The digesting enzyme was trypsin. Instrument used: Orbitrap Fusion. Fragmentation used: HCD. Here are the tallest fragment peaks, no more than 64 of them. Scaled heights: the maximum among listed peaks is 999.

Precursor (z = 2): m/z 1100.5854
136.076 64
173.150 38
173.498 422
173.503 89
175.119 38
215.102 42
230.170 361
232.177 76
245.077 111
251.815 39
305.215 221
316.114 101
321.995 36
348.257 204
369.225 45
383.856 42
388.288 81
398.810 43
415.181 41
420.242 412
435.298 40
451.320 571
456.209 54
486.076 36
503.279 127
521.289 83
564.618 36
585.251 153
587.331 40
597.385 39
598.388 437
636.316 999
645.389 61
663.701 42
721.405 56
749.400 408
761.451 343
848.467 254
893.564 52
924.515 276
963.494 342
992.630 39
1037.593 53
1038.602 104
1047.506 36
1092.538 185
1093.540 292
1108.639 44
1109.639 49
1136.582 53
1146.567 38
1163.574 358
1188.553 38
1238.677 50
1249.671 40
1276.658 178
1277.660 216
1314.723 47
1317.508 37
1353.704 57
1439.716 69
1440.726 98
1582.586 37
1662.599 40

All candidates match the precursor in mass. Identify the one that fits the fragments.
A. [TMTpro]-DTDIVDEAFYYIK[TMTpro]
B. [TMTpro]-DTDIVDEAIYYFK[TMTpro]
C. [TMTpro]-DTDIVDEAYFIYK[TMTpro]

Candidate B: [TMTpro]-DTDIVDEAIYYFK[TMTpro]. Ion types: b and y; matched: 11 for A, 16 for B and 11 for C.

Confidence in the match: 0.99
Fragment assignments: 636.32 is b3, 451.32 is y1, 598.39 is y2, 420.24 is b1, 749.40 is b4, 1163.57 is b8, 761.45 is y3, 963.49 is b6, 924.52 is y4, 848.47 is b5, 305.22 is tag ion, 1277.66 is b9 13C, 1092.54 is b7, 1276.66 is b9, 503.28 is b2-H2O, 245.08 is internal DE, 316.11 is internal DEA, 1440.73 is b10 13C, 521.29 is b2, 1439.72 is b10, 136.08 is immonium Y, 721.41 is a4, 1037.59 is y5, 1109.64 is y6 13C, 1108.64 is y6, 215.10 is internal VD, 415.18 is internal VDEA